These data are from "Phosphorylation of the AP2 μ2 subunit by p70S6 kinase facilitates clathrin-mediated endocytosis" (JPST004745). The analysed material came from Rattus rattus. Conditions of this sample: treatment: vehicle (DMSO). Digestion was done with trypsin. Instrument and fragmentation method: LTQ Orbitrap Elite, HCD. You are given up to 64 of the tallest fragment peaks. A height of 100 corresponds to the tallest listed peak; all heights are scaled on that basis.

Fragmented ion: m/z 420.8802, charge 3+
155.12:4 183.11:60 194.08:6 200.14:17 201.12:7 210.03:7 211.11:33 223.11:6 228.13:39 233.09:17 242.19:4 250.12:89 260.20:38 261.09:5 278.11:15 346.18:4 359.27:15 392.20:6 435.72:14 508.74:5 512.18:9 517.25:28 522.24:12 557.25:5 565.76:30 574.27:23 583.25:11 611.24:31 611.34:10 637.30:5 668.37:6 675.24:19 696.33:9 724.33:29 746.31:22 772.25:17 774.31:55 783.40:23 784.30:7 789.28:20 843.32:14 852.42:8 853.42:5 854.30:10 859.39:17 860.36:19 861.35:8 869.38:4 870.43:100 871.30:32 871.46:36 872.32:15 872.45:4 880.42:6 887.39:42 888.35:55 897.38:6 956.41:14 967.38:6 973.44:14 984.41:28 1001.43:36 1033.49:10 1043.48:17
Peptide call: LNYSDH(cam)DVIK
Confidence in the match: 60%
Alternatives: LNYSDHD(cam)VIK (15%)
Peak identities for the leading candidate: {"a2": 200.14, "b2-NH3": 211.11, "b2": 228.13, "y2-H2O": 242.19, "y2": 260.20, "y3": 359.27, "y6 2+": 392.20, "y7 2+": 435.72, "y8-NH3 2+": 508.74, "internal SDH(cam)D": 512.18, "y8 2+": 517.25, "y9-NH3 2+": 565.76, "y9 2+": 574.27, "y5": 668.37, "y6": 783.40, "y7-H2O": 852.42, "y7-NH3": 853.42, "y7": 870.43, "a8": 973.44, "b8-NH3": 984.41, "b8": 1001.43, "y8": 1033.49}